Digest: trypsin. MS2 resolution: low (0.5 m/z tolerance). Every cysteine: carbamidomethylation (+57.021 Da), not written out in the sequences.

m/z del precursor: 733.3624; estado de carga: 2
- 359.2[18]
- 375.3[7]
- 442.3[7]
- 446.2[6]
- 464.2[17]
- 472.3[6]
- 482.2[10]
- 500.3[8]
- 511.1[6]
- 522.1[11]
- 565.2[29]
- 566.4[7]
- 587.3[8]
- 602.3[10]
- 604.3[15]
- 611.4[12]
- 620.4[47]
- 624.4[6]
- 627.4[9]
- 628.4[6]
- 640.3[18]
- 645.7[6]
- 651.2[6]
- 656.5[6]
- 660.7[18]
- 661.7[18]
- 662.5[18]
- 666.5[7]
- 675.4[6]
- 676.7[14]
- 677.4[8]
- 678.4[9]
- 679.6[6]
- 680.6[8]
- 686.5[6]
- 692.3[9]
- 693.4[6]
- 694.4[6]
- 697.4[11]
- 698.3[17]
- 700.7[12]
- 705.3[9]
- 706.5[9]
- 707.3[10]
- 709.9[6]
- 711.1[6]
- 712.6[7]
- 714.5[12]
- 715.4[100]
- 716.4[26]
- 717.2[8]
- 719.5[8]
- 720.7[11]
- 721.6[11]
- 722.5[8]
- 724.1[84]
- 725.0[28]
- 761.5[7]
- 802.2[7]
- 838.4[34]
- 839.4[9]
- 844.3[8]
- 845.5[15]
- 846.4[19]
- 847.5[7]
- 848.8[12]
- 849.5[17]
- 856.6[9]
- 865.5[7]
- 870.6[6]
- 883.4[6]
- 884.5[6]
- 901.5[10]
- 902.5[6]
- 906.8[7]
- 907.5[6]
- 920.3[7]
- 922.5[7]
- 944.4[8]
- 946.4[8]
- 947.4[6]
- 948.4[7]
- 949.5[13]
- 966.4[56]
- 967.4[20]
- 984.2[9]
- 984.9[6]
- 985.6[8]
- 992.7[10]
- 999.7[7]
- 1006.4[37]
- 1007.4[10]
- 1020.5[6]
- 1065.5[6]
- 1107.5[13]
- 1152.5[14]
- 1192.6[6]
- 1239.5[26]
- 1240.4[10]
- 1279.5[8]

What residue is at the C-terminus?
It is arginine (R).

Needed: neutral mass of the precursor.
Take the m/z, subtract 1.00728, multiply what remains by 2, and you get 1464.710 Da.

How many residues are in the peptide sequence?
Peptide length = 12 residues.

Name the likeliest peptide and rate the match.
ILSSVQCLTCER
How sure: 99%
Alternatives: none

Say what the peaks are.
- y3-H2O, 446.2
- y3, 464.2
- a5, 472.3
- b5-H2O, 482.2
- b5, 500.3
- y4, 565.2
- y4 isotope, 566.4
- y10++, 620.4
- y5, 678.4
- prec-H2O++, 724.1
- y6, 838.4
- y6 isotope, 839.4
- b8-H2O, 883.4
- b8, 901.5
- b8 isotope, 902.5
- y7-H2O, 948.4
- y7, 966.4
- y7 isotope, 967.4
- y8, 1065.5
- y9, 1152.5
- y10, 1239.5
- y10 isotope, 1240.4

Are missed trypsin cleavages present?
No missed sites.

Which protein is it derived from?
ubiquitinyl hydrolase 1 (A0A8W8LGV7), residues 444 to 455; number of other genes with the same peptide: 3.